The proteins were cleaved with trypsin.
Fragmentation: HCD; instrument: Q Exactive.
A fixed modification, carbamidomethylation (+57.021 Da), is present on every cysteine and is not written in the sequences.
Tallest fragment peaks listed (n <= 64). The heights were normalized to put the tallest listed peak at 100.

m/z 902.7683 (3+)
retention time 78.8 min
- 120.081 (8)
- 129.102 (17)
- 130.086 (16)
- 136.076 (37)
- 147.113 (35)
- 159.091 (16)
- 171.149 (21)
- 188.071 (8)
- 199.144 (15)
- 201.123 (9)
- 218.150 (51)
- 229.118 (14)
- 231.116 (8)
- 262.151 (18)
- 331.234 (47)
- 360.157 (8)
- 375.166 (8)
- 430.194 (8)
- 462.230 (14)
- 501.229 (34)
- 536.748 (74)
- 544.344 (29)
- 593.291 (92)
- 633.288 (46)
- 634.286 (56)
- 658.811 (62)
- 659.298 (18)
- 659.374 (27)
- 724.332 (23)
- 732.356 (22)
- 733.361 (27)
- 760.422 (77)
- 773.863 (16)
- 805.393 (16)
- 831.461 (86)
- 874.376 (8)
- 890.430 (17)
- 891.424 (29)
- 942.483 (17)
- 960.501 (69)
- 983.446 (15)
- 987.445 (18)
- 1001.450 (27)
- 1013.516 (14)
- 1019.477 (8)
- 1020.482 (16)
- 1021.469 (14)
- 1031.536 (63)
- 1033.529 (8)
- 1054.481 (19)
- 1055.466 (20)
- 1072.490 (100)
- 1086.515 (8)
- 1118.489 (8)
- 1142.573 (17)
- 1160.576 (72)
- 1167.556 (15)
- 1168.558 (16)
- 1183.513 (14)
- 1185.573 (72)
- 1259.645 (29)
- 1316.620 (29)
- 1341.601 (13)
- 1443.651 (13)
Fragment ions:
m/z 147.11: y1
m/z 218.15: y2
m/z 331.23: y3
m/z 544.34: y5
m/z 659.37: y6
m/z 760.42: y7
m/z 831.46: y8
m/z 960.50: y9
m/z 1031.54: y10
m/z 1160.58: y11
m/z 1259.65: y12
m/z 199.14: b2
m/z 1001.45: b11
m/z 1072.49: b12
m/z 1185.57: b13
m/z 1316.62: b14
m/z 129.10: y1-H2O
m/z 130.09: y1-NH3
m/z 201.12: y2-NH3
m/z 942.48: y9-H2O
m/z 1013.52: y10-H2O
m/z 1142.57: y11-H2O
m/z 983.45: b11-H2O
m/z 1054.48: b12-H2O
m/z 1055.47: b12-NH3
m/z 1167.56: b13-H2O
m/z 1168.56: b13-NH3
m/z 171.15: a2
m/z 229.12: internal VE
m/z 231.12: internal MV
m/z 360.16: internal MVE
m/z 430.19: internal TDNV
Putative peptide: VVSGSGDNADVAIMMVEAEATDNVIAK (99%)
Mods: none
Chemical formula: C112H188N30O43S2
Calculated mass: 2705.2888 Da
Precursor mass error: -2.1 ppm
Share of listed intensity explained: 58%
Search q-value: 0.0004
Measured neutral mass: 2705.283 Da
Stretches of unproven order: S3-V11, N23-V24